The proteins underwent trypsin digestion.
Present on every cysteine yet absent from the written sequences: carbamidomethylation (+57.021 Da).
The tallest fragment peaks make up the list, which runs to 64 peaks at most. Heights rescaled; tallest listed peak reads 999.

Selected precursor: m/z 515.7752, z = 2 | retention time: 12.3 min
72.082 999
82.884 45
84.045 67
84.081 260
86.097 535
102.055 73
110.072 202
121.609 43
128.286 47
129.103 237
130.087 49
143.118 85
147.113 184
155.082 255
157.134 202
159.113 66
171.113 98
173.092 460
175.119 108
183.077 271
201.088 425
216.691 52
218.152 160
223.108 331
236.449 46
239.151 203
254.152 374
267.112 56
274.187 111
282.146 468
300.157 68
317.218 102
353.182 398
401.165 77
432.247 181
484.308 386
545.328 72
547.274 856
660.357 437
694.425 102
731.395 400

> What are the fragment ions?
mz,ion
147.11,y1 +K
218.15,y2 +A
317.22,y3 +V
432.25,y4 +D
547.27,y5 +N[Deamidated]
660.36,y6 +I
731.40,y7 +A
201.09,b2 +EA
300.16,b3 +V
129.10,y1-H2O
130.09,y1-NH3
183.08,b2-H2O
282.15,b3-H2O
353.18,b4-H2O
102.06,a1
173.09,a2
143.12,int. AV-CO
171.11,int. AV
401.17,int. N[Deamidated]DVA
72.08,immonium V
84.05,immonium E-H2O
84.08,immonium K-NH3
86.10,immonium L/I

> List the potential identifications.
EAVAIN[Deamidated]DVAK
P(correct): 99%
Not ruled out: none found

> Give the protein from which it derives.
Small ribosomal subunit protein bS20 (rpsT, Q9ZMZ1, Helicobacter pylori), residues 37 to 46.

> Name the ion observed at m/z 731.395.
mz=731.395; ion=y7; description=the last 7 residues (AINDVAK), charge 1+

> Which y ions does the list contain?
y1, y2, y3, y4, y5, y6 and y7.

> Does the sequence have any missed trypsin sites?
No.